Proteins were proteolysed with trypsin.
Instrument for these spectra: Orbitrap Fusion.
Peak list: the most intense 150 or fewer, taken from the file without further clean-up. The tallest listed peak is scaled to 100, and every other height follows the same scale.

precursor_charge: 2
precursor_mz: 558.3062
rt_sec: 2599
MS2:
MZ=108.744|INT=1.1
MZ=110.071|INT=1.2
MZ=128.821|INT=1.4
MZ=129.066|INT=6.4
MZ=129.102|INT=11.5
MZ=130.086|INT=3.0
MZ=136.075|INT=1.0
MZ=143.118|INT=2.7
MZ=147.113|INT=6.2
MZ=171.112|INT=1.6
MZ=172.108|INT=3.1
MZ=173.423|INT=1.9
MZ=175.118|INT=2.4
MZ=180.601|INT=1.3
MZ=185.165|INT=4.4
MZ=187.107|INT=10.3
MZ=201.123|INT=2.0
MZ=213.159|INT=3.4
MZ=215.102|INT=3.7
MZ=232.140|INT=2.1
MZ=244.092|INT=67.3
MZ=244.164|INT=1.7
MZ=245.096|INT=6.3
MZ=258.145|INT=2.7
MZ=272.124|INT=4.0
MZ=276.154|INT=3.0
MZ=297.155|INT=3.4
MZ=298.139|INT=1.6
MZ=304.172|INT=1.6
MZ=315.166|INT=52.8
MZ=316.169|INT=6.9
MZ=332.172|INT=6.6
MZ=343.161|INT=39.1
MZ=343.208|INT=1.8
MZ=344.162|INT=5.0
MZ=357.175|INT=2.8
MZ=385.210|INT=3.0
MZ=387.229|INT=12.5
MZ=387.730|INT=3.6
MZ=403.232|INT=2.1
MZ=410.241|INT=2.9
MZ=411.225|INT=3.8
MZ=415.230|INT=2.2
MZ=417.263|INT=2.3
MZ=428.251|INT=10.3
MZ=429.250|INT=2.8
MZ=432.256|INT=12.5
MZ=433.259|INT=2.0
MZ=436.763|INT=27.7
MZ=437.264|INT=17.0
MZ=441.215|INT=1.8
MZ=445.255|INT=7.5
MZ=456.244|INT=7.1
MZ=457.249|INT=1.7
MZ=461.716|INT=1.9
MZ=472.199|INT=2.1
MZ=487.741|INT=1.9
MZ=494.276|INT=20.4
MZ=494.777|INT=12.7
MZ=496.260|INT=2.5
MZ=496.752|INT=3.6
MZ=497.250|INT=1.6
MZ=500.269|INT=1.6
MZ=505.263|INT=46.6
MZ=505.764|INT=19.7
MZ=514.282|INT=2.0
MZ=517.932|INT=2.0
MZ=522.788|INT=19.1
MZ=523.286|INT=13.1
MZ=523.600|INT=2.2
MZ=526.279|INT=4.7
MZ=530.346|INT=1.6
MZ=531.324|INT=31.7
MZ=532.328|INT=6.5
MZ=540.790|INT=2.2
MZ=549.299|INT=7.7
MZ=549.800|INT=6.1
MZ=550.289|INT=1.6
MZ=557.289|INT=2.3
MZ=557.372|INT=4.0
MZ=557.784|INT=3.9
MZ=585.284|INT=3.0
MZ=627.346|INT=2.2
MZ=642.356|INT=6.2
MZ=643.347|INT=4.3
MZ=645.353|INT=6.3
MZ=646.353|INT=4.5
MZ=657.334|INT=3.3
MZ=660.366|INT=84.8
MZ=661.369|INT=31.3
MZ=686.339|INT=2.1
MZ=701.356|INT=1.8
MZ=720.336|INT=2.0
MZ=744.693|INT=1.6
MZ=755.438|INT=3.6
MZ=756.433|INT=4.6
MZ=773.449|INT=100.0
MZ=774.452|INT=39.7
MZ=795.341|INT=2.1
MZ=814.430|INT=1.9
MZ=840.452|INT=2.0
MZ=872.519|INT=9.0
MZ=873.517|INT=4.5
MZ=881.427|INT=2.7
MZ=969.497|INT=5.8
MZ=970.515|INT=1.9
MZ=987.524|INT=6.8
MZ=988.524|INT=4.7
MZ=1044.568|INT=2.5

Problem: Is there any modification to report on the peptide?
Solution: No modification to report.

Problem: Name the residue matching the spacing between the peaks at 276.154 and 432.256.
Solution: Between the peaks lies a gap of 156.102, matching arginine (R), for which the residue mass is 156.101.

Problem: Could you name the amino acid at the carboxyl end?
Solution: Lysine, symbol K.

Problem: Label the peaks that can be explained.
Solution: 129.066 b2; 129.102 y1-H2O; 130.086 y1-NH3; 147.113 y1; 185.165 internal VI-CO; 187.107 internal DV-CO; 213.159 internal VI; 215.102 internal DV; 244.092 b3; 245.096 b3 M+1; 258.145 y2-H2O; 272.124 internal GDV; 276.154 y2; 315.166 a4; 316.169 a4 M+1; 343.161 b4; 344.162 b4 M+1; 385.210 internal GDVI; 387.229 y6^2+; 387.730 y6^2+ M+1; 415.230 y3-NH3; 428.251 y7-NH3^2+; 432.256 y3; 433.259 y3 M+1; 436.763 y7^2+; 437.264 y7^2+ M+1; 456.244 b5; 457.249 b5 M+1; 494.276 y8^2+; 494.777 y8^2+ M+1; 522.788 y9^2+; 523.286 y9^2+ M+1; 531.324 y4; 532.328 y4 M+1; 549.299 precursor-H2O^2+; 549.800 precursor-H2O^2+ M+1; 557.289 a6; 585.284 b6; 642.356 y5-H2O; 660.366 y5; 661.369 y5 M+1; 755.438 y6-H2O; 773.449 y6; 774.452 y6 M+1; 840.452 b8; 872.519 y7; 873.517 y7 M+1; 969.497 b9; 970.515 y8-NH3; 1044.568 y9

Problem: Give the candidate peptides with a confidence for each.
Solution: AGDVIEVREK, firm, 99%

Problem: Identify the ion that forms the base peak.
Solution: That's y6 at m/z 773.449, in other words the last 6 residues (IEVREK), charge 1+.

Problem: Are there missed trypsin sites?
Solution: 1 found, after R8.

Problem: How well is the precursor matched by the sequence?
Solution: Error -0.3 ppm vs. calculated m/z 558.3064.

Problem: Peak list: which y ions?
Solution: y1, y2, y3, y4, y5, y6, y7, y8 and y9.